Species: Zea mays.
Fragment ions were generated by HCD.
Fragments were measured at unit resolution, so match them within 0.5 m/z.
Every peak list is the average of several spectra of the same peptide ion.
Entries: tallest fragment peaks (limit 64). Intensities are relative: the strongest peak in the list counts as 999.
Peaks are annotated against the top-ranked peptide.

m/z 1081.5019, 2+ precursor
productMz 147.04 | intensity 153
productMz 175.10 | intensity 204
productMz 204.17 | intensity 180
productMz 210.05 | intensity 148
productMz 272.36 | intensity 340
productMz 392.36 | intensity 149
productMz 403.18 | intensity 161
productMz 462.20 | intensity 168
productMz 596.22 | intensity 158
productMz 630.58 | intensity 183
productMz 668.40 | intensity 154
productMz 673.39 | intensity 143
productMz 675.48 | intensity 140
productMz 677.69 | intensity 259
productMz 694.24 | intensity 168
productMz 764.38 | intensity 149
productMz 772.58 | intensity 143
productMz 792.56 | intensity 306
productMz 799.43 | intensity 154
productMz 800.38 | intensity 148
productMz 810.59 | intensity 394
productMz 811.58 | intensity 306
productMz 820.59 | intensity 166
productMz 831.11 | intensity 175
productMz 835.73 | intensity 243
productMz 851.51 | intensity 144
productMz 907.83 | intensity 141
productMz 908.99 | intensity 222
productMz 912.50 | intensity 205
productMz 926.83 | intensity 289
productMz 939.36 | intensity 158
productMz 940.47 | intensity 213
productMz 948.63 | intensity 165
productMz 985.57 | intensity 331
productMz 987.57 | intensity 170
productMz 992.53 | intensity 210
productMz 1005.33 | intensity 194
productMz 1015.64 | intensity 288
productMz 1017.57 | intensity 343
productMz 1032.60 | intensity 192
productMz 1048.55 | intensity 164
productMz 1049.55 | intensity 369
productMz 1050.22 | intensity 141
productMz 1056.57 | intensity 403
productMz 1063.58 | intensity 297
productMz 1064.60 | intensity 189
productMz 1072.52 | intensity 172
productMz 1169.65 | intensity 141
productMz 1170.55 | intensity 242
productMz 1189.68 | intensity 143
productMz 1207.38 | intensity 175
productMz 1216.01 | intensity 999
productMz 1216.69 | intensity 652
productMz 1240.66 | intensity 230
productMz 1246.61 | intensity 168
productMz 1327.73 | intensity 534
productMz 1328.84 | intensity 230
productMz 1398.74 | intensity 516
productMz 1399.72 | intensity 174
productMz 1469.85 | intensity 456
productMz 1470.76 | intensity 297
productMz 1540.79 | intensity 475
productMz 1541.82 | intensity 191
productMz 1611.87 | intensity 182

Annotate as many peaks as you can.
1216.69: b15-H2O+
1327.73: y13+
1398.74: y14+
1540.79: y16+
1469.85: y15+
1056.57: y10+
272.36: y2+
985.57: y9+
1470.76: y15+ isotope
1240.66: y12+
1328.84: y13+ isotope
175.10: b2+ or y1+
1541.82: y16+ isotope
1611.87: y17+
1399.72: y14+ isotope
1072.52: p-H2O++
462.20: b5-H2O+
403.18: y3+
799.43: y7+
147.04: a2+
764.38: b9+
1169.65: y11+
675.48: b8-H2O+

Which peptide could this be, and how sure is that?
SSAM(+15.99)SAAAAASALAGEGTTHMPR, 99%

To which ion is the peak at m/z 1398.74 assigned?
The peak at m/z 1398.74 belongs to y14+, i.e. the last 14 residues (ASALAGEGTTHMPR), charge 1+.

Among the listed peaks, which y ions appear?
y2, y3, y7, y9, y10, y11, y12, y13, y14, y15, y16 and y17.

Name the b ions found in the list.
b9.